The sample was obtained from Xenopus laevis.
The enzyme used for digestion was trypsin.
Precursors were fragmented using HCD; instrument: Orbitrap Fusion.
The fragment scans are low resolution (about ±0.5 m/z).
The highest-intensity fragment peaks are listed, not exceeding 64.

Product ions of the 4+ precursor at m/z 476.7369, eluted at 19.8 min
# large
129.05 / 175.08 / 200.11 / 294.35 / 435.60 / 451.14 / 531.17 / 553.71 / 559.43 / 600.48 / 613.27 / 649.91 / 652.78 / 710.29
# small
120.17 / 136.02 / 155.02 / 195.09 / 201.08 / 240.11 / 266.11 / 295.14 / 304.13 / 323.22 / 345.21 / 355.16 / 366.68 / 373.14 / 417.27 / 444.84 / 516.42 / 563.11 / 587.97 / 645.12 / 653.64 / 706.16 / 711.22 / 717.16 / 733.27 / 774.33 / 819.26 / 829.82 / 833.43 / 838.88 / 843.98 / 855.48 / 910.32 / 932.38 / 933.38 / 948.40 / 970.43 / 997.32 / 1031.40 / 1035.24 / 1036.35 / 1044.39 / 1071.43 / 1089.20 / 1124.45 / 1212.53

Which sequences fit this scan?
NIEKDIRSDTSGHFER
Confidence: almost certain

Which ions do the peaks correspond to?
120.17 [imm F] | 175.08 [y1+] | 200.11 [a2+] | 304.13 [y2+] | 323.22 [y5++] | 366.68 [y6++] | 417.27 [y7++] | 435.60 [y11+++ or b7++] | 451.14 [y3+] | 553.71 [y14-H2O+++] | 587.97 [y4+ or y10-NH3++] | 600.48 [b5+] | 645.12 [y5+] | 649.91 [b12-H2O++] | 652.78 [y11++] | 710.29 [y12++] | 774.33 [y13++] | 829.82 [y14-H2O++] | 833.43 [y7+] | 838.88 [y14++] | 948.40 [y8+] | 1035.24 [y9+] | 1036.35 [y9+ 13C] | 1071.43 [b9+]

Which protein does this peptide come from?
Annexin (anxa7.S, A0AA97PYN2), residues 346 to 361.

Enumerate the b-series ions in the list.
b5 and b9.

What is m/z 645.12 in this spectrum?
At m/z 645.12: y5+, corresponding to the last 5 residues (GHFER), charge 1+.